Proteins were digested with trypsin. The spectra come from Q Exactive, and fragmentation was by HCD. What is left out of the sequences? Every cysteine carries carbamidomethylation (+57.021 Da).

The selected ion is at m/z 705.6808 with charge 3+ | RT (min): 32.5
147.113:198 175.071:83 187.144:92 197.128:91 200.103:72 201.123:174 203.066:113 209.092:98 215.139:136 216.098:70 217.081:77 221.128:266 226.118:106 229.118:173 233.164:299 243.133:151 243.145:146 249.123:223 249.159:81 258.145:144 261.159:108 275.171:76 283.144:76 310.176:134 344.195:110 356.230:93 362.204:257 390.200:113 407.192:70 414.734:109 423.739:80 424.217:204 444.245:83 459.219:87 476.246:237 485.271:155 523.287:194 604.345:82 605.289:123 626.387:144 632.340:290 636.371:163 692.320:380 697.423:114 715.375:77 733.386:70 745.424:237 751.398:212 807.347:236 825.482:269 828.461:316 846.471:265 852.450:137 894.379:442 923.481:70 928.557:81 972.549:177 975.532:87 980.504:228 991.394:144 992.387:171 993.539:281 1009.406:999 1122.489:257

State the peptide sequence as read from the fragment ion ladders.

From precursor m/z 705.6808 and charge 3+, the neutral mass comes to 2114.021 Da.

y ions read from the C-terminal end; the starting point is water plus a proton (19.018):
y1 147.113: +128.095 = K
y2 275.171: +128.058 = Q
y3 362.204: +87.033 = S
y4 476.246: +114.042 = N
y5 605.289: +129.043 = E
y6 692.320: +87.031 = S
y7 807.347: +115.027 = D
y8 894.379: +87.032 = S
y9 1009.406: +115.027 = D
y10 1122.489: +113.083 = L/I
Whole peptide (MH+) minus the last y ion: 992.54 = an unresolved gap

Here is the b series, read from the N-terminus and starting from a proton (1.007):
b2 243.145: +242.138 = a gap, perhaps E + L/I, or K + N
b3 356.230: +113.085 = L/I
b4 485.271: +129.041 = E
b5 632.340: +147.069 = F
b6 745.424: +113.084 = L/I
b7 846.471: +101.047 = T
b8 993.539: +147.068 = F

These steps get as far as [242.138]LEFLTFLDSDSENSQK, leaving the gaps open. Read L as L or I.

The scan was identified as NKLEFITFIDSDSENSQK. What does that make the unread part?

242.138: NK, 242.138 by calculation
Total: 2114.017 Da calculated, 2114.021 Da from the precursor.

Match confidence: high
Assignments:
m/z 147.113: y1
m/z 275.171: y2
m/z 362.204: y3
m/z 476.246: y4
m/z 605.289: y5
m/z 692.320: y6
m/z 807.347: y7
m/z 894.379: y8
m/z 1009.406: y9
m/z 1122.489: y10
m/z 243.145: b2
m/z 356.230: b3
m/z 485.271: b4
m/z 632.340: b5
m/z 745.424: b6
m/z 846.471: b7
m/z 423.739: b7^2+
m/z 993.539: b8
m/z 258.145: y2-NH3
m/z 344.195: y3-H2O
m/z 459.219: y4-NH3
m/z 991.394: y9-H2O
m/z 992.387: y9-NH3
m/z 226.118: b2-NH3
m/z 828.461: b7-H2O
m/z 414.734: b7-H2O^2+
m/z 975.532: b8-H2O
m/z 604.345: a5
m/z 175.071: internal DS-CO
m/z 187.144: internal IT-CO
m/z 197.128: internal IT-H2O
m/z 201.123: internal ID-CO
m/z 203.066: internal DS
m/z 215.139: internal IT
m/z 216.098: internal SQ
m/z 217.081: internal SE
m/z 221.128: internal TF-CO
m/z 229.118: internal ID
m/z 233.164: internal FI-CO
m/z 243.133: internal LE
m/z 249.123: internal TF
m/z 261.159: internal FI
m/z 390.200: internal LEF